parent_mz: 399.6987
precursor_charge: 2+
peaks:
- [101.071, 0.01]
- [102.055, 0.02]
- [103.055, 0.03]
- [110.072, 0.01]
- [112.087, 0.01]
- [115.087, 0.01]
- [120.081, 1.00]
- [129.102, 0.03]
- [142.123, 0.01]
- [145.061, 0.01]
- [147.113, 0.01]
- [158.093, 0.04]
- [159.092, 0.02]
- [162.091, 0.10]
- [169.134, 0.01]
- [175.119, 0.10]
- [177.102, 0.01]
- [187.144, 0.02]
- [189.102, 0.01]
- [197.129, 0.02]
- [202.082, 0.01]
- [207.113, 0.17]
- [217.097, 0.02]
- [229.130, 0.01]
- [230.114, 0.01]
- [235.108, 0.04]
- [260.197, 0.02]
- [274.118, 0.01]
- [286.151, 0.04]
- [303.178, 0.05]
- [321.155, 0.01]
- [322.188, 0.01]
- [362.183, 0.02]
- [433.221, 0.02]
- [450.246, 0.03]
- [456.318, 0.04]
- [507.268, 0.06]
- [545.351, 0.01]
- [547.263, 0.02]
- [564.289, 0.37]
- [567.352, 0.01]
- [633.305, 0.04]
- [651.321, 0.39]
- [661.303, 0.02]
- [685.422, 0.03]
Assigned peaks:
175.12,y(1)
303.18,y(3)
450.25,y(4)
507.27,y(5)
564.29,y(6)
651.32,y(7)
235.11,b(2)
158.09,y(1)-NH3
229.13,y(2)-NH3
286.15,y(3)-NH3
433.22,y(4)-NH3
547.26,y(6)-NH3
633.31,y(7)-H2O
217.10,b(2)-H2O
274.12,b(3)-H2O
207.11,a(2)
145.06,int. SG
202.08,int. SGG
112.09,imm(R-NH3)
120.08,imm(F)
First choice: FSGGFGAR (99%)
Modifications: none
Molecular formula: C36H51N11O10
Monoisotopic mass: 797.3820 Da
Backbone bonds with an ion: 6 of 7
Measured neutral mass: 797.383 Da

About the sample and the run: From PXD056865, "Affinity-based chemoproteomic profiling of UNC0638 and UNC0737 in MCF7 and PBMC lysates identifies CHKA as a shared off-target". The origin of the sample is Homo sapiens. Affinity-based chemoproteomics was used to find protein targets of the G9a/GLP inhibitor UNC0638 and its inactive control UNC0737. A biotinylated UNC0638 analogue on streptavidin beads enriched binders from MCF7 or PBMC lysates pre-incubated with DMSO, UNC0638 or UNC0737 as competitors. Recorded for this sample: strain: MCF7; material: whole cell lysate; extract: affinity pull-down on immobilised UNC0965 (biotinylated UNC0638). Enzymatic digestion was performed using trypsin. The measurements were made on Q Exactive. The software merged each recognised isotope cluster into one peak at charge 1.